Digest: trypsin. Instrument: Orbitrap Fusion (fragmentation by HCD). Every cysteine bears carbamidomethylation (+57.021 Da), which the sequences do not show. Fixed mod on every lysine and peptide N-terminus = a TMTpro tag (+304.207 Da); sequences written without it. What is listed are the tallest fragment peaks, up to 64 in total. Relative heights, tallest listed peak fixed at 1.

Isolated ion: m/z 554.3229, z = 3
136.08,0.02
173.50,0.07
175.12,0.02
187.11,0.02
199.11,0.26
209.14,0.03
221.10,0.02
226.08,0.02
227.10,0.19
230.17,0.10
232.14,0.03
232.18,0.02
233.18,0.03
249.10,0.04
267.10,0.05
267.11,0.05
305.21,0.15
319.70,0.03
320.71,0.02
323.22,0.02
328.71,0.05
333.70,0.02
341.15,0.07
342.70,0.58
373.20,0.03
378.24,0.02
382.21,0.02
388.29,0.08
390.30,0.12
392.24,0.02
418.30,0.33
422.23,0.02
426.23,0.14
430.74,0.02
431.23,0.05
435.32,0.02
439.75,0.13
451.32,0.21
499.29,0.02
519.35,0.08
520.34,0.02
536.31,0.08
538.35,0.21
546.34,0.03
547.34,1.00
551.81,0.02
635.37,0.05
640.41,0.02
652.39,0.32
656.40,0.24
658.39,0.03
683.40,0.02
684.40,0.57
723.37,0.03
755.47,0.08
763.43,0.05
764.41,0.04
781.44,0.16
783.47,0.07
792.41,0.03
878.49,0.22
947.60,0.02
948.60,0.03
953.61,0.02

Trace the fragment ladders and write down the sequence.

For the precursor at m/z 554.3229 in charge state 3+, the neutral mass is 1659.947 Da.

In the y series, reading runs from the C-terminus and begins at water plus a proton (19.018):
y1 451.32: +432.30 = K(+304.21)
y2 538.35: +87.03 = S
y3 652.39: +114.04 = N
y4 781.44: +129.05 = E
y5 878.49: +97.05 = P
The last y ion falls 782.46 short of MH+, which corresponds to an open gap

b-ion ladder, read starting at the N-terminus, from a single proton (1.007):
b1 418.30: +417.29 = L/I with the terminal +304.21
b2 547.34: +129.04 = E
b3 684.40: +137.06 = H
b4 783.47: +99.07 = V

The matched sequence, IEHVPENSK, has a theoretical mass of 1659.944 Da. The ladders do not distinguish L from I.

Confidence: 0.99
Peak annotations: b(2) 547.34, b(3)++ 342.70, b(3) 684.40, b(1) 418.30, y(3) 652.39, internal-PE-CO 199.11, a(3) 656.40, y(5) 878.49, y(1) 451.32, y(2) 538.35, internal-PE 227.10, y(4) 781.44, cleaved tag 305.21, y(5)++ 439.75, a(1) 390.30, a(2) 519.35, a(4) 755.47, internal-PEN 341.15, b(4) 783.47, internal-EH 267.11, y(5)-NH3++ 431.23, y(4)-H2O 763.43, y(3)-NH3 635.37, y(4)-NH3 764.41, internal-EH-H2O 249.10, y(5)-H2O++ 430.74, y(2)-H2O 520.34, b(4)++ 392.24, b(3)-H2O++ 333.70